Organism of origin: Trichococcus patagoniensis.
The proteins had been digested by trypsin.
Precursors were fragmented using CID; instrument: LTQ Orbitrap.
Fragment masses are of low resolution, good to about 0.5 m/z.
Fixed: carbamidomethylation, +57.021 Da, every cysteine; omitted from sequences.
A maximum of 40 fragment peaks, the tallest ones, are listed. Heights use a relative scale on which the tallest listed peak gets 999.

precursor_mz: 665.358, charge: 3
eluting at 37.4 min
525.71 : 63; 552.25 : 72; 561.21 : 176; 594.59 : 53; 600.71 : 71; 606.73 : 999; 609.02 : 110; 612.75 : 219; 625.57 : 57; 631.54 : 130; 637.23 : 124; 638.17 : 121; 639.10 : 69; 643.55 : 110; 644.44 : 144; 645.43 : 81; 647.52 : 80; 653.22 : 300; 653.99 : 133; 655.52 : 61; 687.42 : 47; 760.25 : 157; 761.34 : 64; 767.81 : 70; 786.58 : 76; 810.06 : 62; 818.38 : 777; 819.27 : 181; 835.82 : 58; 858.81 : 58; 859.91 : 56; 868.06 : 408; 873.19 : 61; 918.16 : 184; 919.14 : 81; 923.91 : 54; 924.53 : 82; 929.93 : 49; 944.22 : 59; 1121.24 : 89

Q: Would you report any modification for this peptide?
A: Yes, it carries oxidation on M6.

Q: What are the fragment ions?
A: {"760.25": "y7", "873.19": "y8", "944.22": "y9", "637.23": "y12++", "767.81": "y14++", "818.38": "y15++", "868.06": "y16++", "612.75": "y17+++", "525.71": "b10++", "1121.24": "b11", "561.21": "b11++", "924.53": "b18++", "552.25": "b11-H2O++", "761.34": "y7 13C"}

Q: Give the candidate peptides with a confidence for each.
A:
* TGTVTM[Oxidation]DVTKAIDEIKAGK | 99%

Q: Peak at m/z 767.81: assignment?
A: The annotation at m/z 767.81 is y14++, which stands for the last 14 residues (MDVTKAIDEIKAGK), charge 2+.

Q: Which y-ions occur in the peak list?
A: y7, y8, y9, y12, y14, y15, y16 and y17.

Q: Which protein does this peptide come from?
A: Large ribosomal subunit protein uL1 (rplA, A0A2T5IJB3), residues 142 to 160.

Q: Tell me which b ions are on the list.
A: b10, b11 and b18.